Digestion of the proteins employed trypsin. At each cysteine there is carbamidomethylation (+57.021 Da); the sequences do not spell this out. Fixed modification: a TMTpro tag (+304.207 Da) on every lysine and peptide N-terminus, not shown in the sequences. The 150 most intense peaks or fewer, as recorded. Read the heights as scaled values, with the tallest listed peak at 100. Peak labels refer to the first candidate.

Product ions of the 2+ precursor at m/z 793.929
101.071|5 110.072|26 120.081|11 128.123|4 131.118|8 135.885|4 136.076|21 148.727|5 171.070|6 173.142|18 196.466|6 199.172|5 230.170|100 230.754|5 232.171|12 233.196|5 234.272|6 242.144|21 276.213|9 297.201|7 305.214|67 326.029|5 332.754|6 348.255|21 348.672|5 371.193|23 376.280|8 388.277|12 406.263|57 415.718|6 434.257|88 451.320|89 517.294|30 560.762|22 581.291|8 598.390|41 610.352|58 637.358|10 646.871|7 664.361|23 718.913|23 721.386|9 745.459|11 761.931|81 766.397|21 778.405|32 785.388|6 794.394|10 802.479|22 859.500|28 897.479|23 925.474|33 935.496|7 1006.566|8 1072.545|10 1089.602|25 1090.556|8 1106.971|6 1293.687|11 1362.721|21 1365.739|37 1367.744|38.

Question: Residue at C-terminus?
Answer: Lysine, written K.

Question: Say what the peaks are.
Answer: 451.320 [y1], 434.257 [b1], 761.931 [parent-CH4SO(2+)], 305.214 [whole tag], 406.263 [a1], 598.390 [y2], 925.474 [b6-CH4SO], 778.405 [b5-CH4SO], 517.294 [b2-CH4SO], 859.500 [y5], 1089.602 [y7-CH4SO], 664.361 [b3-CH4SO], 802.479 [y4], 745.459 [y3], 120.081 [Imm-F], 1072.545 [b7-CH4SO], 721.386 [b4-CH4SO], 1006.566 [y6], 581.291 [b2], 785.388 [b4], 128.123 [reporter]

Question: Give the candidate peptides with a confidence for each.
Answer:
1) EM(+15.99)FGGFFK, high

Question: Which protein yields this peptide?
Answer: Sorting nexin-5 (SNX5, Q9Y5X3), residues 181 to 188.

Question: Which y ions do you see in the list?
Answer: y1, y2, y3, y4, y5 and y6.

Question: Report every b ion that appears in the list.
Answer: b1, b2 and b4.

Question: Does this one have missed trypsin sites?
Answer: No missed cleavages.